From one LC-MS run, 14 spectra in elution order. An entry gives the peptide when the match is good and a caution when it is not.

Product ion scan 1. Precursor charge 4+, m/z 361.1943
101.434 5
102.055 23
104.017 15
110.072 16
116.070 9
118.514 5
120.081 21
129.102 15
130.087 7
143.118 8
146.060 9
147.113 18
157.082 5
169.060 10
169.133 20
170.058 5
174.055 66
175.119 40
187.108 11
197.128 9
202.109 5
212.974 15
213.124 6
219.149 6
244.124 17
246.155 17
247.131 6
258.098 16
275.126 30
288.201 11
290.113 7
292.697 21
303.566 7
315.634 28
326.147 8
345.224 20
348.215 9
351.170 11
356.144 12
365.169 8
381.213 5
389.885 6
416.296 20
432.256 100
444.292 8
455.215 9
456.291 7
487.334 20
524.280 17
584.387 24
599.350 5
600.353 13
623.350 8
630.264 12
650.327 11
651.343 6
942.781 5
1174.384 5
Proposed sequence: HHPE[Methyl]DVEPALRK
ID confidence: medium
Close rivals: HHPED[Methyl]VEPALRK [very low]
The peaks do not settle the modification site.
Fragment assignments (first sequence): 102.055 E immonium; 110.072 H immonium; 129.102 y1-H2O; 130.087 y1-NH3; 147.113 y1; 247.131 a2; 275.126 b2; 292.697 y5²⁺; 315.634 b5²⁺; 348.215 y6-H2O²⁺; 356.144 internal PE[Methyl]D; 365.169 b6²⁺; 389.885 y10³⁺; 416.296 y3; 455.215 internal PE[Methyl]DV; 487.334 y4; 584.387 y5; 630.264 b5

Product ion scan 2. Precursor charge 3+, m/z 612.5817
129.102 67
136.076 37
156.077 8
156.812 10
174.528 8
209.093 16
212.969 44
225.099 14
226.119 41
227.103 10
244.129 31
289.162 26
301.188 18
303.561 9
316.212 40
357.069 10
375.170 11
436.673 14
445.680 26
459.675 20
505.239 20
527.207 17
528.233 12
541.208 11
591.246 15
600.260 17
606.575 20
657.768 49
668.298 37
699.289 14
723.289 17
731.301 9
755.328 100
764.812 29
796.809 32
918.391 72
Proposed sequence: DKMM[Oxidation]N[Deamidated]GSHYSYSENR
ID confidence: low
Close rivals: DKM[Oxidation]MN[Deamidated]GSHYSYSENR [low]
The peaks do not settle the modification site.
Fragment assignments (first sequence): 136.076 Y immonium; 225.099 internal SH; 226.119 b2-H2O; 227.103 b2-NH3; 244.129 b2; 289.162 y2; 375.170 b3; 459.675 b8²⁺; 505.239 y4; 528.233 y8²⁺; 541.208 b9²⁺; 591.246 y10-H2O²⁺; 600.260 y10²⁺; 606.575 prec-H2O³⁺; 657.768 y11²⁺; 668.298 y5; 699.289 y12-CH4SO²⁺; 731.301 y12²⁺; 755.328 y6; 764.812 y13-CH4SO²⁺; 796.809 y13²⁺; 918.391 y7

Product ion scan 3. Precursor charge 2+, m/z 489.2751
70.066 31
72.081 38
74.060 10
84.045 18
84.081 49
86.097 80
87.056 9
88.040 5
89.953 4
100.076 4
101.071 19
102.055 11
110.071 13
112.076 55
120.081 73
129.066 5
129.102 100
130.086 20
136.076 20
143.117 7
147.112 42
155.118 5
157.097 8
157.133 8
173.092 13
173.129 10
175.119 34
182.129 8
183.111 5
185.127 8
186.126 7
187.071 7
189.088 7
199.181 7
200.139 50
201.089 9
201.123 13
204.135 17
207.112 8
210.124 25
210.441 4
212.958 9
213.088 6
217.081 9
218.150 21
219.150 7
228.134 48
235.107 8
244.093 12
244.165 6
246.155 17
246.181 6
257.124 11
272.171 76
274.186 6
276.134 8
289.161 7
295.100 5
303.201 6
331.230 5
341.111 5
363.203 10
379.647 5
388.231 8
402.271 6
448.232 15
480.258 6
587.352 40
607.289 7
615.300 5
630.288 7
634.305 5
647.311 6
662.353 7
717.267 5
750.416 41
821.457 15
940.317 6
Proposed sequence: [Formyl]-KAYGQALAK
ID confidence: fairly high
Close rivals: K[Formyl]AYGQALAK [very low]
The peaks do not settle the modification site.
Modifications: formylation on the N-terminus; Formula: C44H72N12O13; Calculated mass: 976.5342 Da; Intensity explained: 51%
Fragment assignments (first sequence): 84.045 Q-NH3 immonium; 84.081 K-NH3 immonium; 86.097 L/I immonium; 101.071 Q immonium; 129.102 a1; 130.086 y1-NH3; 136.076 Y immonium; 147.112 y1; 157.097 b1; 157.133 internal AL-CO; 185.127 internal AL; 200.139 a2; 201.123 y2-NH3; 207.112 internal AY-CO; 210.124 b2-H2O; 218.150 y2; 228.134 b2; 235.107 internal AY; 257.124 internal GQA; 331.230 y3; 363.203 a3; 402.271 y4; 587.352 y6; 630.288 b6-NH3; 647.311 b6; 750.416 y7; 821.457 y8

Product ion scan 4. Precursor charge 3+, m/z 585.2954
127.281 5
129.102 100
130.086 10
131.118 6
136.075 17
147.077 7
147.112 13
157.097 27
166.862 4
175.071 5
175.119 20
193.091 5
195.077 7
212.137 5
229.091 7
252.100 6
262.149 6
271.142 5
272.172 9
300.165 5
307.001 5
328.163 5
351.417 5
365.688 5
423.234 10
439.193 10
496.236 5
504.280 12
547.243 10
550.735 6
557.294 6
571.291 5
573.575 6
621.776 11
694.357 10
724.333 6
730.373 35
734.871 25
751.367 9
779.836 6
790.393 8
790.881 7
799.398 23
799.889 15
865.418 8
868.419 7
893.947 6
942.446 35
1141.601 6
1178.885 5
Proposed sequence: GVEGGNVAKPDPEVTER
ID confidence: fairly high
Close rivals: nothing close
Modifications: none; Formula: C73H120N22O28; Calculated mass: 1752.8642 Da; Intensity explained: 56%
Fragment assignments: 129.102 a2; 157.097 b2; 175.119 y1; 229.091 internal GGN; 271.142 internal GNV; 328.163 internal GGNV; 365.688 y6²⁺; 504.280 y4; 571.291 y10²⁺; 730.373 y6; 734.871 y14²⁺; 790.393 b16²⁺; 790.881 y15-NH3²⁺; 799.398 y15²⁺; 942.446 y8; 1141.601 y10

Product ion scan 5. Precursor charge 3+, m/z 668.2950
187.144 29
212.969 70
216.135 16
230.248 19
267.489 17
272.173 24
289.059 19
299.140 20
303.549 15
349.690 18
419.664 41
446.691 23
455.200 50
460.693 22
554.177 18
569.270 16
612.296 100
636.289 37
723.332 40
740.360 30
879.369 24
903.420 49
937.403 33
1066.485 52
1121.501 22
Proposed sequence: C[Trioxidation]HAGHLNGVYYQGGTYSK
ID confidence: low
Close rivals: nothing close
Fragment assignments: 216.135 y2-H2O; 289.059 b2; 419.664 b8²⁺; 460.693 b9-NH3²⁺; 554.177 b5; 612.296 y6; 723.332 y7-NH3; 740.360 y7; 903.420 y8; 937.403 b9; 1066.485 y9

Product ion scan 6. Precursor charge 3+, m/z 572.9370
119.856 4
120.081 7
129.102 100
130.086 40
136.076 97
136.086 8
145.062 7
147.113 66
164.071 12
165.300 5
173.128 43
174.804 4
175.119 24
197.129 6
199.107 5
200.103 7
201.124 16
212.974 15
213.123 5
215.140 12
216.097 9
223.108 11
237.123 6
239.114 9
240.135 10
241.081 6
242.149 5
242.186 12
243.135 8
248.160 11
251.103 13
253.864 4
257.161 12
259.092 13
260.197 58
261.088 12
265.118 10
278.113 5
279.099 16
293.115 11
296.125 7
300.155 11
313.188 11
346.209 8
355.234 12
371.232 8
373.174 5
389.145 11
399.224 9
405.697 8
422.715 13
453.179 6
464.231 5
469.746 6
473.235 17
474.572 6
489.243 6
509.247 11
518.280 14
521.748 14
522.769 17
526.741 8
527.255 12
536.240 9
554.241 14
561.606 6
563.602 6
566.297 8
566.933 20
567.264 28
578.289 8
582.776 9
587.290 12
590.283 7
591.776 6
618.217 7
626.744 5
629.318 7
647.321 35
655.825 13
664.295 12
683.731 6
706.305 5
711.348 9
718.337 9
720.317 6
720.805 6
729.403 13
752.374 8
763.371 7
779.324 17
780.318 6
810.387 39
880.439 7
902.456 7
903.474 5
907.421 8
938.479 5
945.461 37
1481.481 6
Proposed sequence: [Formyl]-YSQKEDKYEEEIK
ID confidence: fairly high
Close rivals: nothing close
Modifications: formylation on the N-terminus; Formula: C75H113N17O29; Calculated mass: 1715.7890 Da; Intensity explained: 61%
Fragment assignments: 129.102 y1-H2O; 130.086 y1-NH3; 136.076 Y immonium; 147.113 y1; 164.071 a1; 215.140 internal EI-CO; 216.097 internal SQ; 241.081 internal EE-H2O; 242.186 y2-H2O; 243.135 internal EI; 251.103 a2; 257.161 internal QK; 259.092 internal EE; 260.197 y2; 261.088 b2-H2O; 265.118 internal YE-CO; 279.099 b2; 293.115 internal YE; 371.232 y3-H2O; 373.174 internal KED; 389.145 b3-H2O; 405.697 y6²⁺; 469.746 y7²⁺; 473.235 internal SQKE; 509.247 y12³⁺; 518.280 y4; 526.741 b8-H2O²⁺; 527.255 y8²⁺; 566.933 prec-H2O³⁺; 567.264 prec-NH3³⁺; 582.776 y9-H2O²⁺; 591.776 y9²⁺; 629.318 y5-H2O; 647.321 y5; 655.825 y10²⁺; 664.295 b5; 711.348 y11-NH3²⁺; 720.805 b11-NH3²⁺; 763.371 y12²⁺; 779.324 b6; 810.387 y6; 907.421 b7; 938.479 y7

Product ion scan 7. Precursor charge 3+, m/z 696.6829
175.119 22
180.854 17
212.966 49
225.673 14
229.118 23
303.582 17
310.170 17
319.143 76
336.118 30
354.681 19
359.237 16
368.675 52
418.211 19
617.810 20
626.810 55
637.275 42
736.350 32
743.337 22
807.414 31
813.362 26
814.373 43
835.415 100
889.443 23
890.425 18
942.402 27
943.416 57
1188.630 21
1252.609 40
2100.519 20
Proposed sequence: NRHNDVVPTM[Oxidation]AQGVLEYK with an M+1 precursor
ID confidence: very low
Close rivals: NRHNDVVPTM[Oxidation]AQGVIEYK with an M+1 precursor [very low]
Mass alone cannot separate the I and L versions.
Fragment assignments (first sequence): 310.170 y2; 319.143 b5²⁺; 368.675 b6²⁺; 418.211 b7²⁺; 617.810 y11-H2O²⁺; 626.810 y11²⁺; 637.275 b5; 736.350 b6; 807.414 a7; 835.415 b7; 889.443 b16²⁺; 1252.609 y11

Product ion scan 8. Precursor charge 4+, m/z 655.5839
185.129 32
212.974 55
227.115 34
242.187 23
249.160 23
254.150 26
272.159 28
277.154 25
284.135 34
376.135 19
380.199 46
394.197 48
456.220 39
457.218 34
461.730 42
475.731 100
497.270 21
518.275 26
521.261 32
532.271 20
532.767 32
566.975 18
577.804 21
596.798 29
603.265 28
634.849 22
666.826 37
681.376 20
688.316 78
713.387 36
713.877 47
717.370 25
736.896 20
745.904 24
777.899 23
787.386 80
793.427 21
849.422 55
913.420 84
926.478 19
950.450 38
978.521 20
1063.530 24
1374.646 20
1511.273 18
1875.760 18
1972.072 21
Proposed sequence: YVSGYGLQSGQLSTLLYNTHPYR with an M+2 precursor
ID confidence: low
Close rivals: nothing close
Fragment assignments: 394.197 y6²⁺; 475.731 y7²⁺; 532.271 y8²⁺; 787.386 y6; 950.450 y7; 1063.530 y8

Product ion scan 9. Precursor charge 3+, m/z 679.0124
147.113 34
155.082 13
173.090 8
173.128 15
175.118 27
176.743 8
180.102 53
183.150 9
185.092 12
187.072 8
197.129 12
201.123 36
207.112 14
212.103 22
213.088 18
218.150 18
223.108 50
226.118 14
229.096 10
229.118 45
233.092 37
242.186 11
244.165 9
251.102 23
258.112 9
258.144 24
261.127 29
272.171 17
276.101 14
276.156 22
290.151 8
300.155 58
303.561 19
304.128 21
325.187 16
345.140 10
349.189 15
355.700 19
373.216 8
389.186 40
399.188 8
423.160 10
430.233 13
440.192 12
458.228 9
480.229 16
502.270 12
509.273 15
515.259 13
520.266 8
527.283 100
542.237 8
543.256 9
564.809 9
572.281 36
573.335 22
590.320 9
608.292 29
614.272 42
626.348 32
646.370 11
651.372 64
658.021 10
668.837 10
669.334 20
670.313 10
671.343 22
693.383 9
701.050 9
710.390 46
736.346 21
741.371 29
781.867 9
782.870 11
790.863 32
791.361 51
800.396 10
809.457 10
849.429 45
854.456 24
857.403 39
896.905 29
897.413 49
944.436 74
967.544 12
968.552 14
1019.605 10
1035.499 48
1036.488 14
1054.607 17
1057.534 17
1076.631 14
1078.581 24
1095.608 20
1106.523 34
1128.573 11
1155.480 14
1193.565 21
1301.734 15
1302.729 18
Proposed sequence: PNNNFM[Oxidation]PGAGPLVHLSTPR
ID confidence: fairly high
Close rivals: nothing close
Modifications: oxidation on M6; Formula: C89H139N27O26S; Calculated mass: 2034.0105 Da; Intensity explained: 14%
Fragment assignments: 175.118 y1; 212.103 b2; 272.171 y2; 355.700 y6²⁺; 373.216 y3; 423.160 b4-NH3; 440.192 b4; 573.335 y5; 651.372 y13²⁺; 710.390 y6; 809.457 y7; 1019.605 y9; 1076.631 y10; 1301.734 y13; 1302.729 y13+i

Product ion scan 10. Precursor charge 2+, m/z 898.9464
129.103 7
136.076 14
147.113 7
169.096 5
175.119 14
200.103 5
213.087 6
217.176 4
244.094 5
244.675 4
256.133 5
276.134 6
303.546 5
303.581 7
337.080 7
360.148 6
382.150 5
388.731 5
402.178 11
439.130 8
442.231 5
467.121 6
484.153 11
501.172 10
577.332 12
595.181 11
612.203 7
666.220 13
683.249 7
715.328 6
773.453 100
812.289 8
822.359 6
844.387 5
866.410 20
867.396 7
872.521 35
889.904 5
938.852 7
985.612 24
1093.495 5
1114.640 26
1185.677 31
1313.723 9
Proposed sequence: QGC[Trioxidation]FQAEIVPVTTTVR
ID confidence: fairly high
Close rivals: nothing close
Modifications: trioxidation on C3; Formula: C76H125N21O27S; Calculated mass: 1795.8774 Da; Intensity explained: 66%
Fragment assignments: 175.119 y1; 200.103 internal QA; 276.134 internal FQ; 337.080 b3; 442.231 internal QAEI; 467.121 b4-NH3; 484.153 b4; 577.332 y5; 595.181 b5-NH3; 612.203 b5; 666.220 b6-NH3; 683.249 b6; 773.453 y7; 812.289 b7; 872.521 y8; 985.612 y9; 1114.640 y10; 1185.677 y11; 1313.723 y12

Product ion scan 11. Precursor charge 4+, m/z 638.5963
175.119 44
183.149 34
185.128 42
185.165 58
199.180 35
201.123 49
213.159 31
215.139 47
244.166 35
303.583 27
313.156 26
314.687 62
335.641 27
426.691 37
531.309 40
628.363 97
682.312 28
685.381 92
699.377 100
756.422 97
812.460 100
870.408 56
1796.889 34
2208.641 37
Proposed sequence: KLASQGNLPLEEWQSLAGPPSSKL with an M+1 precursor
ID confidence: fairly high
Close rivals: nothing close
Modifications: none; Formula: C114H184N30O36; Calculated mass: 2549.3490 Da; Intensity explained: 55%
Fragment assignments: 185.128 internal LA; 201.123 internal SL; 314.687 y6²⁺; 531.309 y5; 628.363 y6; 685.381 y7; 699.377 b7; 756.422 y8; 812.460 b8

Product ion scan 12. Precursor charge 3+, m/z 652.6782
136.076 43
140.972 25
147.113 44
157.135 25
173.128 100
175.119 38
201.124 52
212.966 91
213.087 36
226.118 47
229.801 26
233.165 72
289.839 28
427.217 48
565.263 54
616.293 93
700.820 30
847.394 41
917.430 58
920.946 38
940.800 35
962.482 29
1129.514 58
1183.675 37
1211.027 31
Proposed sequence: TVLTAAGVLPDGPFPQDEK with an M+1 precursor
ID confidence: fairly high
Close rivals: nothing close
Modifications: none; Formula: C88H139N21O29; Calculated mass: 1954.0048 Da; Intensity explained: 39%
Fragment assignments: 147.113 y1; 173.128 a2; 201.124 b2; 565.263 y10²⁺; 616.293 y5; 917.430 y8; 1129.514 y10

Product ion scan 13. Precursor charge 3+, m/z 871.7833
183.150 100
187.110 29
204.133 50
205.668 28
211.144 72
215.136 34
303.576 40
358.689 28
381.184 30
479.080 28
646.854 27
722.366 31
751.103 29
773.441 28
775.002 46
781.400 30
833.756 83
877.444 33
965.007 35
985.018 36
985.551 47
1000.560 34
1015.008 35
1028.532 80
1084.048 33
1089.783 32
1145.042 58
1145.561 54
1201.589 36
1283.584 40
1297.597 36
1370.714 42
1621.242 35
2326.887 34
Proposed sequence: IPLFNTDVDNLEGRPPPVFASEGK with an M+1 precursor
ID confidence: low
Close rivals: nothing close
Fragment assignments: 183.150 a2; 187.110 y2-NH3; 204.133 y2; 211.144 b2; 833.756 y23³⁺; 1028.532 y10; 1145.042 y21²⁺; 1201.589 y22²⁺; 1370.714 y13

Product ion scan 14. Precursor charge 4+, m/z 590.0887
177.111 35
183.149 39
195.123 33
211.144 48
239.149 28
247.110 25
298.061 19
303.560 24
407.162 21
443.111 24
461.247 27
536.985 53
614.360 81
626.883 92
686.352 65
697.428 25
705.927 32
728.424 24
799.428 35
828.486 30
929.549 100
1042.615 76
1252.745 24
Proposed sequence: VM[Oxidation]TIAPGLFGTPLLTTLPDKVR with an M+1 precursor
ID confidence: fairly high
Close rivals: nothing close
Modifications: oxidation on M2; Formula: C108H182N26O30S; Calculated mass: 2355.3236 Da; Intensity explained: 70%
Fragment assignments: 183.149 internal PL-CO; 211.144 internal PL; 247.110 b2; 461.247 b4; 614.360 y5; 626.883 y11²⁺; 686.352 b7; 705.927 y13²⁺; 799.428 b8; 828.486 y7; 929.549 y8; 1042.615 y9; 1252.745 y11

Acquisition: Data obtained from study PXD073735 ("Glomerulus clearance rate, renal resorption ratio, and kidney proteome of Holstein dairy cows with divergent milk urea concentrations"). In terms of species, the sample is from Bos taurus. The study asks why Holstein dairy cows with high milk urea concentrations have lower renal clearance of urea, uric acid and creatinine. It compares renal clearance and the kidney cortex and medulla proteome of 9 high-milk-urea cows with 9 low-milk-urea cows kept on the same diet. The sample: strain: German Holstein; material: kidney cortex and medulla; medium: total mixed ration, 15% crude protein. Proteins were proteolysed with trypsin. Instrument used: Q Exactive HF.